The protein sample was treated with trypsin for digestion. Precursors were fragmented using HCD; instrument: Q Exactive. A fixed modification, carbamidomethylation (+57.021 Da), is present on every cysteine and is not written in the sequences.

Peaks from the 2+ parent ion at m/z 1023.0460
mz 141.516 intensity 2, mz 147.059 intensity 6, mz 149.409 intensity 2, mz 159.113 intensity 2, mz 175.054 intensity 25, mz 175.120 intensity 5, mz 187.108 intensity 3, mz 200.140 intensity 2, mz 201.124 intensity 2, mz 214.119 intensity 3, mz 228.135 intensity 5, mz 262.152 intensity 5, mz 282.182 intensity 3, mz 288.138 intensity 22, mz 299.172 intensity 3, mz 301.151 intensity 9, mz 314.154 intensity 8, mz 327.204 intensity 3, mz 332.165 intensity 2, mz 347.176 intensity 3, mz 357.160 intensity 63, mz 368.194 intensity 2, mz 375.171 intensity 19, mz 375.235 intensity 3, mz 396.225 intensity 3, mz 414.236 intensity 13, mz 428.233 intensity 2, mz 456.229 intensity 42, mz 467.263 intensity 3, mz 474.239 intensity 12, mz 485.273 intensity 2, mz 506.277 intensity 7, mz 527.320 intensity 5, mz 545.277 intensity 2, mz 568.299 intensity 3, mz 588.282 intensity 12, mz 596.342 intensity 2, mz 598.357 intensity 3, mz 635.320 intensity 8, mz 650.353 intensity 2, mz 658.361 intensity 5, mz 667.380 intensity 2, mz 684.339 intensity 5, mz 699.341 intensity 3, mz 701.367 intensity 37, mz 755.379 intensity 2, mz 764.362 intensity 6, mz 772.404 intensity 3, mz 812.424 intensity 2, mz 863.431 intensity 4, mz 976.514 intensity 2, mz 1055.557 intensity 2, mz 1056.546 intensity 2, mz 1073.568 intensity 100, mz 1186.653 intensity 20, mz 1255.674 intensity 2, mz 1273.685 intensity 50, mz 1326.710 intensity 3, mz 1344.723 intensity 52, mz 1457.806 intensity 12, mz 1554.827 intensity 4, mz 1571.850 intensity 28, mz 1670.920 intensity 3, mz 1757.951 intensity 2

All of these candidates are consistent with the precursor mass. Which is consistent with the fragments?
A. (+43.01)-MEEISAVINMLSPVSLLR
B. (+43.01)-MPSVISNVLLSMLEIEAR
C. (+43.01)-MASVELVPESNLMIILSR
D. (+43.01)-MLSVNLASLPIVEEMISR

D; (+43.01)-MLSVNLASLPIVEEMISR. Matches among the b and y ions: 2 for A, 2 for B, 4 for C and 23 for D.

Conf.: 90%
Marked peaks:
mz,ion
147.059,a1
159.113,internal-SV-CO
175.054,b1
175.120,y1
187.108,internal-SV
200.140,internal-NL-CO
201.124,internal-LS
214.119,internal-VN
228.135,internal-NL
262.152,y2
288.138,b2
299.172,internal-NLA
301.151,internal-SVN
314.154,internal-MIS-H2O
327.204,internal-VNL
332.165,internal-MIS
347.176,a3
357.160,b3-H2O
375.171,b3
375.235,y3
414.236,internal-LSVN
456.229,b4-H2O
474.239,b4
506.277,y4
568.299,internal-PIVEE
588.282,b5
635.320,y5
684.339,b6-NH3
699.341,internal-PIVEEM
701.367,b6
755.379,b7-NH3
764.362,y6
772.404,b7
863.431,y7
976.514,y8
1055.557,y9-H2O
1056.546,y9-NH3
1073.568,y9
1186.653,y10
1255.674,y11-H2O
1273.685,y11
1326.710,y12-H2O
1344.723,y12
1457.806,y13
1554.827,y14-NH3
1571.850,y14
1670.920,y15
1757.951,y16